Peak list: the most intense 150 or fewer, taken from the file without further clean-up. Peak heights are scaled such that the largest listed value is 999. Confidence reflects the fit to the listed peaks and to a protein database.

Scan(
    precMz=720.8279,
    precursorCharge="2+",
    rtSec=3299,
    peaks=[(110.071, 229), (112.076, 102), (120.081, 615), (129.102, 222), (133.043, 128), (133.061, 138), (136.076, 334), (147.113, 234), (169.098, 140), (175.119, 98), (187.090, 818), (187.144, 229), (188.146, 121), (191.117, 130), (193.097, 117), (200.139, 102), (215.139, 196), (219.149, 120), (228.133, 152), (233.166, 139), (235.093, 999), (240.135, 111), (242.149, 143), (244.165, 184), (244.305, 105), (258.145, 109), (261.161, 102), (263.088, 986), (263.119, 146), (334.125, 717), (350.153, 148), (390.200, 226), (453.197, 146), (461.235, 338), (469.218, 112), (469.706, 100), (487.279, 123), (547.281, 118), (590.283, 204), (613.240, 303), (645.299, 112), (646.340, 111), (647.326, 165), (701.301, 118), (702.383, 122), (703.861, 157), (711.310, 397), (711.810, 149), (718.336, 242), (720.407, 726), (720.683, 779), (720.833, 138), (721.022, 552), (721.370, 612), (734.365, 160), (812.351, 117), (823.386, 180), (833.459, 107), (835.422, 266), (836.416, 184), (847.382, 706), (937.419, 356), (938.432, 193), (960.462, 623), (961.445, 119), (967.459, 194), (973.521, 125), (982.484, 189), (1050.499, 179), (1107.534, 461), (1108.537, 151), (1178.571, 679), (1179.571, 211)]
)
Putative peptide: MMAFIEQEANEK, probability 99%
Mods: none
Matched intensity: 43%
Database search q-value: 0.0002
Specificity: one end was not made by the enzyme
Stretches of unproven order: N10-E11
Peaks accounted for: a2 = 235.093 | b2 = 263.088 | b3 = 334.125 | y7 = 847.382 | y10 = 1178.571 | y8 = 960.462 | immonium F = 120.081 | y9 = 1107.534 | y4 = 461.235 | y6 = 718.336 | y1 = 147.113 | y3 = 390.200 | y1-H2O = 129.102 | y10 isotope = 1179.571 | y5 = 590.283 | y9 isotope = 1108.537 | int(MAF) = 350.153 | int(FI-CO) = 233.166 | precursor 2+ = 720.833 | y2-H2O = 258.145 | int(FI) = 261.161

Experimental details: The origin of the sample is Homo sapiens. Conditions of this sample: material: laser-microdissected kidney biopsy tissue (FFPE); clinical group: idiopathic nephrotic syndrome. The digest was prepared with trypsin. Acquired on Orbitrap Exploris 480 with HCD.